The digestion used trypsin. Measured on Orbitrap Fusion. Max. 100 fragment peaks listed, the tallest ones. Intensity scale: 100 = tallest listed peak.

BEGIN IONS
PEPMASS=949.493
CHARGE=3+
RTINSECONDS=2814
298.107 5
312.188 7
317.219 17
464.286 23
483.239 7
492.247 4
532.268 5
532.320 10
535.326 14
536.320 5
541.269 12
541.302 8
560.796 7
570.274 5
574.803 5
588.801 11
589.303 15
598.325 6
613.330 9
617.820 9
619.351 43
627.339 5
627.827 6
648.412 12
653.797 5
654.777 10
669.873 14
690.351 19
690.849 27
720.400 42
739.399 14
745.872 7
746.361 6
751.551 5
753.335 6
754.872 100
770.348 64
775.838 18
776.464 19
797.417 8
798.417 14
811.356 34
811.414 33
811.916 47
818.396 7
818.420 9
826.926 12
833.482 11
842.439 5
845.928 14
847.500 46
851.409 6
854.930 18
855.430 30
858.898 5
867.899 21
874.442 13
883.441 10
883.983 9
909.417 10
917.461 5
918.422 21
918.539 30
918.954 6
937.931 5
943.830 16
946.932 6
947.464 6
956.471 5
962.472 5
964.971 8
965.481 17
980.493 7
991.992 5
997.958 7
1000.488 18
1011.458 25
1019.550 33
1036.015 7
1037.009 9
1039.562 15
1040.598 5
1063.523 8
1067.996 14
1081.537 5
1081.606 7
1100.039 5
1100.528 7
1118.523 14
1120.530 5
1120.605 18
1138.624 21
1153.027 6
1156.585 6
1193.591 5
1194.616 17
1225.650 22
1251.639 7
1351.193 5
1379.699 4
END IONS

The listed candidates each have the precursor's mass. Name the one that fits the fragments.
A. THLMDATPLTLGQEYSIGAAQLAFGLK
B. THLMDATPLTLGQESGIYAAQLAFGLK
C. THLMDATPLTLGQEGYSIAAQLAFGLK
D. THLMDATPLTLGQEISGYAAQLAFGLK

D, that is, THLMDATPLTLGQEISGYAAQLAFGLK. b and y ions with a match: 25 for A, 28 for B, 25 for C and 33 for D.

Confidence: firm, 99%
Identified fragments:
y3: 317.219
y4: 464.286
y5: 535.326
y6: 648.412
y7: 776.464
y8: 847.500
y9: 918.539
y10: 1081.606
y10^2: 541.302
y11: 1138.624
y12: 1225.650
y12^2: 613.330
y13^2: 669.873
y15^2: 798.417
y16^2: 826.926
b4: 483.239
b7: 770.348
b9: 980.493
b10: 1081.537
b10^2: 541.269
b11: 1194.616
b12: 1251.639
b13: 1379.699
b13^2: 690.351
b14^2: 754.872
b15^2: 811.414
b16^2: 854.930
b17^2: 883.441
b18^2: 964.971
b19^2: 1000.488
b20^2: 1036.015
b21^2: 1100.039
b22^2: 1156.585
y16-17^2: 818.420
b9-18: 962.472
b10-18: 1063.523
b10-18^2: 532.268
b11-18^2: 588.801
b14-18^2: 745.872
b14-17^2: 746.361
b16-18^2: 845.928
b17-18^2: 874.442
int. TPL: 312.188
b11-18^2+i: 589.303
b13^2+i: 690.849
b15^2+i: 811.916
b16^2+i: 855.430
b18^2+i: 965.481